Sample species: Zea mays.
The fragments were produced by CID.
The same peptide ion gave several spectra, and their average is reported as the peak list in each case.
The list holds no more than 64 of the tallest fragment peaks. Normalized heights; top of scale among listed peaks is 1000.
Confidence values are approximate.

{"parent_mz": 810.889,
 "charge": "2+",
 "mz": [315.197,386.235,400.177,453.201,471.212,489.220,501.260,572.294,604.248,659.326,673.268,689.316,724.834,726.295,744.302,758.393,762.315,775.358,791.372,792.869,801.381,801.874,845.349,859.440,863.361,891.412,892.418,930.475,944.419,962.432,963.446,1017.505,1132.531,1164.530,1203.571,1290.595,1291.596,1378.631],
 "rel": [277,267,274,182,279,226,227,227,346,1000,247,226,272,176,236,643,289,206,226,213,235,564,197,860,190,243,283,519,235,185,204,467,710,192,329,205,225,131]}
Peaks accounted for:
315.197	y3 +PAK
386.235	y4 +A
501.260	y5 +D
572.294	y6 +A
659.326	y7 +S
758.393	y8 +V
859.440	y9 +T
930.475	y10 +A
1017.505	y11 +S
1132.531	y12 +D
1203.571	y13 +A
1290.595	y14 +S
689.316	y15²⁺ +S
724.834	y16²⁺ +A
775.358	y17²⁺ +T
489.220	b6
604.248	b7 +D
762.315	b9 +SA
863.361	b10 +T
962.432	b11 +V
400.177	b5-H2O
471.212	b6-H2O
673.268	b8-H2O
744.302	b9-H2O
845.349	b10-H2O
944.419	b11-H2O
801.874	prec-H2O²⁺
963.446	b11 isotope
1291.596	y14 isotope
Putative IDs:
1. ATASSADSATVSADAPAK	high
Mods: none; Chemical formula: C65H109N19O29; Calculated mass: 1619.7639 Da; Matched intensity: 84%; Backbone bonds with an ion: 15 of 17